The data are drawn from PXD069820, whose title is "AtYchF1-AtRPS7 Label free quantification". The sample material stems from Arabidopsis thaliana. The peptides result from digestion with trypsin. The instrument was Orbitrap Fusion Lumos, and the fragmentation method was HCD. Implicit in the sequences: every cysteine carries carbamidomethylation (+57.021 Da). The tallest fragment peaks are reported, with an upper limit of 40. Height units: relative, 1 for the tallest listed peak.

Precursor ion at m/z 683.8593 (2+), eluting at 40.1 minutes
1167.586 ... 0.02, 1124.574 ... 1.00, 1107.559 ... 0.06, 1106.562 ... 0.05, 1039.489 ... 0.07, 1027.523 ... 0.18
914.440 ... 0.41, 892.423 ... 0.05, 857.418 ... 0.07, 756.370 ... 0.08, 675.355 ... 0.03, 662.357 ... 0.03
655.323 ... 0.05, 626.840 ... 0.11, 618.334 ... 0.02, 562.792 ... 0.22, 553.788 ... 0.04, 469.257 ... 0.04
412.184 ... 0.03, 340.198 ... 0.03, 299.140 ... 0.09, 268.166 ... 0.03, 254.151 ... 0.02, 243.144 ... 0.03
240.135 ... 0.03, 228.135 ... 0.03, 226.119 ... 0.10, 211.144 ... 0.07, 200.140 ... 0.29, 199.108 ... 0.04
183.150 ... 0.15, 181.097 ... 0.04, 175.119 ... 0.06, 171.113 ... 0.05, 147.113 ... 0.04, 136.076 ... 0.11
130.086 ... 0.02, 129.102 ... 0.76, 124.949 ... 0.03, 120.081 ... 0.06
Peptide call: [+43.0058]-AKPLGTTGEFFR (0.85)
Modifications: carbamylation on the N-terminus | Theoretical neutral mass: 1365.7041 Da | Precursor mass error: -0.0 ppm | Explained intensity: 63% | Bonds covered: 9 of 11 | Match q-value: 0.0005 | Measured neutral mass: 1365.704 Da
Annotated peaks: 1124.574 is y10, 914.440 is y8, 562.792 is y10^2, 1027.523 is y9, 183.150 is int. PL-CO, 626.840 is y11^2, 226.119 is b2-NH3, 756.370 is y6, 857.418 is y7, 211.144 is int. PL, 175.119 is y1, 120.081 is immonium F, 1107.559 is y10-NH3, 1106.562 is y10-H2O, 655.323 is y5, 171.113 is int. LG, 553.788 is y10-H2O^2, 469.257 is y3, 340.198 is b3, 675.355 is precursor-NH3^2, 243.144 is b2, 268.166 is int. PLG